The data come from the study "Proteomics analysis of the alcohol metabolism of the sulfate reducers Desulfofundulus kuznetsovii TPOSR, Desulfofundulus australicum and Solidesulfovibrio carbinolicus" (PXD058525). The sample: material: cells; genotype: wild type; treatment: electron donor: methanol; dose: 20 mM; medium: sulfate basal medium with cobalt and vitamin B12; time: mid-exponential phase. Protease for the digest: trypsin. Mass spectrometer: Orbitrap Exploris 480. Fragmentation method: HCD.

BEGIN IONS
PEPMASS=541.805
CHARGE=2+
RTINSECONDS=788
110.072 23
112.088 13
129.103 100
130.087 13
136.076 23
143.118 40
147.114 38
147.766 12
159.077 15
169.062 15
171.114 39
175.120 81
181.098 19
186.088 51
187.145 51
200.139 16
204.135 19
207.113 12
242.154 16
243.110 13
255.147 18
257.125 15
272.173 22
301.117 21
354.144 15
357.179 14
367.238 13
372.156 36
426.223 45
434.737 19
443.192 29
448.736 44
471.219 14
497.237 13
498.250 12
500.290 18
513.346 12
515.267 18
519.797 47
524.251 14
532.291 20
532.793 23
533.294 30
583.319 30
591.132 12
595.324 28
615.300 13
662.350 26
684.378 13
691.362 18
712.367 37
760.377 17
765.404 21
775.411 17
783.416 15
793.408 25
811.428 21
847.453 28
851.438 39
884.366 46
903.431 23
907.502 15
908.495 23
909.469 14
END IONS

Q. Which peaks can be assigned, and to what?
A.
- 175.12: y1
- 187.15: a2
- 426.22: y7-NH3++
- 851.44: y7-NH3
- 712.37: b6
- 533.29: prec-NH3++
- 583.32: b5
- 793.41: b7-H2O
- 532.79: prec-H2O++
- 908.50: b8
- 272.17: y2
- 811.43: b7
- 434.74: y7++
- 255.15: y2-NH3
- 500.29: y4
- 112.09: imm. R-NH3
- 615.30: y5

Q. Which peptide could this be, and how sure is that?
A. TLPRDEVPR
Estimated probability: 99%
Also possible: none close

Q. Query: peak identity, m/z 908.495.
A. m/z 908.495: b8, the first 8 residues (TLPRDEVP), charge 1+.

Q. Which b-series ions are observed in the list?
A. b5, b6, b7 and b8.

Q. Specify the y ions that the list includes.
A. y1, y2, y4, y5 and y7.